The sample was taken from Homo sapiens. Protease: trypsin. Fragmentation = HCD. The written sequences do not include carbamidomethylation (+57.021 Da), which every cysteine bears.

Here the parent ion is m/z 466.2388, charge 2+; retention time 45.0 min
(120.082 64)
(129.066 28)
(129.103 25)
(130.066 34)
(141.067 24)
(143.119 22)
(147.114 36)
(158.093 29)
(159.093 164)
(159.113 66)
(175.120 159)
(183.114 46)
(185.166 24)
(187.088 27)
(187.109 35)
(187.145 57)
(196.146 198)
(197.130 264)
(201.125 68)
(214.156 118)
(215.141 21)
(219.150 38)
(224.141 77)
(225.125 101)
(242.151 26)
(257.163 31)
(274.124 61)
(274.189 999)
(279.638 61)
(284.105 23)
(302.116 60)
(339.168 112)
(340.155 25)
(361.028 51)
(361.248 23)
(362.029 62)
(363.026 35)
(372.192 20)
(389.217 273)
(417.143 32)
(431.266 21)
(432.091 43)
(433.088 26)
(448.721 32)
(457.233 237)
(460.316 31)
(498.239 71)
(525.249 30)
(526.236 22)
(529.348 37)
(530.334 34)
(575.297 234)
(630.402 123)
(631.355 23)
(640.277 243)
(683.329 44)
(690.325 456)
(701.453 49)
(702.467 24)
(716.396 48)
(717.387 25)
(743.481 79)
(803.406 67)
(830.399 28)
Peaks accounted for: 175.120 is y1; 274.189 is y2; 389.217 is y3; 575.297 is y4; 690.325 is y5; 803.406 is y6; 242.151 is b2; 158.093 is y1-NH3; 257.163 is y2-NH3; 372.192 is y3-NH3; 279.638 is y4-NH3(2+); 224.141 is b2-H2O; 225.125 is b2-NH3; 339.168 is b3-H2O; 340.155 is b3-NH3; 525.249 is b4-H2O; 526.236 is b4-NH3; 640.277 is b5-H2O; 214.156 is a2; 457.233 is prec-H2O(2+); 302.116 is int. DW; 417.143 is int. DWD; 159.093 is imm. W
Best hit: QLDWDVR (more likely than not, 80%) or QLDWN[+0.9840]VR (less likely, 10%)
The evidence is split between these peptides.
Neutral mass: 930.463 Da